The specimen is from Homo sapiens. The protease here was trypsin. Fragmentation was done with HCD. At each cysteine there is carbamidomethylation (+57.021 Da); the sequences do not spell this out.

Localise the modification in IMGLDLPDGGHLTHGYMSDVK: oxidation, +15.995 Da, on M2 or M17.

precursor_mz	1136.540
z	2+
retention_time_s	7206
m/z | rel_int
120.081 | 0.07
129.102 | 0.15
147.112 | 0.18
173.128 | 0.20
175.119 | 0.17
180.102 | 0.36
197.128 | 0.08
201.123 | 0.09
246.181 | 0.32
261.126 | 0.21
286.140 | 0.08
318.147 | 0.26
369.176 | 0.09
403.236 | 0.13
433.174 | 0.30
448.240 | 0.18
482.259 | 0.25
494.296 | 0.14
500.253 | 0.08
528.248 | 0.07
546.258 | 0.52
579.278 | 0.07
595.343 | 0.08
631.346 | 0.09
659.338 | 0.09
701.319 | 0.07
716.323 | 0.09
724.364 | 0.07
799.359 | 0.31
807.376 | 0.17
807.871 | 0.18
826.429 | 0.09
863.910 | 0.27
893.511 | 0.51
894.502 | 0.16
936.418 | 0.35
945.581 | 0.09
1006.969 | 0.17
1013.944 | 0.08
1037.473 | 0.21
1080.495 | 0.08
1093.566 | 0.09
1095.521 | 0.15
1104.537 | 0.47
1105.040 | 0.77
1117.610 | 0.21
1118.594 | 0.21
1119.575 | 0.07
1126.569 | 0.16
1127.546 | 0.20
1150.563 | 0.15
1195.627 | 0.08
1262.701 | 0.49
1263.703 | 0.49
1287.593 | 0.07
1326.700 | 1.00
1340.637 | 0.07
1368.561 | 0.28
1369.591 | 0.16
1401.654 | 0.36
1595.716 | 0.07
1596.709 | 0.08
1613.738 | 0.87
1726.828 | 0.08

The modification resides on M2; written in full, IM(+15.99)GLDLPDGGHLTHGYMSDVK. M2 accounts for b5 at 546.258, y13 at 1401.654 and y15 at 1613.738, which M17 cannot do.

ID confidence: firm
Annotated peaks: 129.102 (y1-H2O) | 147.112 (y1) | 197.128 (b2-CH4SO) | 246.181 (y2) | 261.126 (b2) | 286.140 (internal GLD) | 318.147 (b3) | 433.174 (internal M(+15.99)GLD) | 448.240 (y4) | 482.259 (b5-CH4SO) | 528.248 (b5-H2O) | 546.258 (b5) | 579.278 (y5) | 595.343 (b6-CH4SO) | 631.346 (a6) | 659.338 (b6) | 701.319 (y13^2) | 799.359 (y7) | 807.376 (y15^2) | 807.871 (y15^2 iso1) | 863.910 (y16^2) | 936.418 (y8) | 1013.944 (b19^2) | 1037.473 (y9) | 1104.537 (p-CH4SO^2) | 1105.040 (p-CH4SO^2 iso1) | 1127.546 (p-H2O^2) | 1150.563 (y10) | 1287.593 (y11) | 1401.654 (y13) | 1595.716 (y15-H2O) | 1596.709 (y15-NH3) | 1613.738 (y15) | 1726.828 (y16)